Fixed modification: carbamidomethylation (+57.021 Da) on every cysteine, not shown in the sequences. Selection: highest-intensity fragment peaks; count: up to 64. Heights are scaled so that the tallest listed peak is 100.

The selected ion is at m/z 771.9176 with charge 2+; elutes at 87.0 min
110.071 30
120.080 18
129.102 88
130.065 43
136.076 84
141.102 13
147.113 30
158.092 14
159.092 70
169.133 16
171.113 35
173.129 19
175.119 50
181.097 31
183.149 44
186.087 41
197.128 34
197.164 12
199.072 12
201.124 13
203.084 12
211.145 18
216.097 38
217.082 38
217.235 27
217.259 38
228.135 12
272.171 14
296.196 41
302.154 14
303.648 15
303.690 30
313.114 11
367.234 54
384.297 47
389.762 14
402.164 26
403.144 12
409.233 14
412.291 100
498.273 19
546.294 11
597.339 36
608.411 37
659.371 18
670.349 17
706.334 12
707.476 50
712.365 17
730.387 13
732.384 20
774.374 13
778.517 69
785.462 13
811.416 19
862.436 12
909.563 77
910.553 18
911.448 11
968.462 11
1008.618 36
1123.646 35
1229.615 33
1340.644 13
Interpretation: KLGIPVVAMVDTNAD, probability 0.99
Precursor mass error: +5.4 ppm | Bond coverage: 7 of 14 | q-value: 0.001 | Organism: Streptococcus mutans | Order not shown by the fragments: K1-I4, P5-V6, T12-D15
Assignments: 296.196 (int(PVV)); 302.154 (int(VAM)); 367.234 (int(GIPV)); 384.297 (a4); 389.762 (b8^2); 402.164 (y4-H2O); 403.144 (y4-NH3); 412.291 (b4); 498.273 (int(PVVAM)); 597.339 (int(PVVAMV)); 608.411 (b6); 707.476 (b7); 778.517 (b8); 909.563 (b9); 1008.618 (b10); 1123.646 (b11)

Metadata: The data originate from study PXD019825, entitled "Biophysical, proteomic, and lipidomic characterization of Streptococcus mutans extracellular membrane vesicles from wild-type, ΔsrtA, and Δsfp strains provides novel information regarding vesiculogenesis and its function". Biological source: Streptococcus mutans serotype C. Experimental condition: material: cytoplasmic membrane; medium: Terleckyj defined medium; genotype: wild type. Proteins were cut into peptides with trypsin. Recorded on Q Exactive HF.